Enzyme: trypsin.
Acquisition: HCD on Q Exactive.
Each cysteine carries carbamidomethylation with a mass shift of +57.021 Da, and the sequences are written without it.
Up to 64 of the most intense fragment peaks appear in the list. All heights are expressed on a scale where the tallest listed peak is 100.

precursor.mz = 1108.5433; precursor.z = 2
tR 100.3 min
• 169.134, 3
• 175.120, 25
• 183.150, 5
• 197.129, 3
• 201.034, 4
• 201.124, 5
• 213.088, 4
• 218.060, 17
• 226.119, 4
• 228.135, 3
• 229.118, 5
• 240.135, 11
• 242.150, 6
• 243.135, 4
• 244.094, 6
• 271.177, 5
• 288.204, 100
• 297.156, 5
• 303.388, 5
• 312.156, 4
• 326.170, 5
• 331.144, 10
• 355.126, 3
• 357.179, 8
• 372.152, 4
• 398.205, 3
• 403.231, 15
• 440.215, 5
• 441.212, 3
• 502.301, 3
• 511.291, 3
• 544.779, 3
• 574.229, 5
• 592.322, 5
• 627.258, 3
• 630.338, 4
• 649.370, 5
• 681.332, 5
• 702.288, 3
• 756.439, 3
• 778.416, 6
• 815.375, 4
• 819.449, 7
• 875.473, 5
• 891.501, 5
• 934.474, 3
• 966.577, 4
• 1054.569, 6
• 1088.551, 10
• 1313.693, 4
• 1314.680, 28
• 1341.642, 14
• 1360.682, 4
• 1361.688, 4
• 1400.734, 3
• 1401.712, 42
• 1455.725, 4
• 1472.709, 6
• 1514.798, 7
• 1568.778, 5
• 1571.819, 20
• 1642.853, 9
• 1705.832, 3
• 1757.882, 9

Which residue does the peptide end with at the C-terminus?
That is arginine (R).

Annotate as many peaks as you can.
y2 (288.204), y11 (1401.712), y10 (1314.680), y1 (175.120), y13 (1571.819), b2 (218.060), y3 (403.231), b3 (331.144), y15 (1757.882), y14 (1642.853), internal LQD (357.179), y12 (1514.798), y6 (778.416), internal LQ (242.150), internal QD (244.094), y8 (1054.569), y7 (891.501), y5 (649.370), b5 (574.229), internal N(deam)I (229.118), internal IS (201.124), y2-17 (271.177), internal QDAG (372.152), internal LE (243.135), b8 (815.375), b7 (702.288), y16-18^2 (934.474), y4 (502.301), b6-18 (627.258)

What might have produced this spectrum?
{"GCLQDAGISPYYLEFVN(deam)IR": "very strong"}

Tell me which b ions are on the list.
b2, b3, b5, b7 and b8.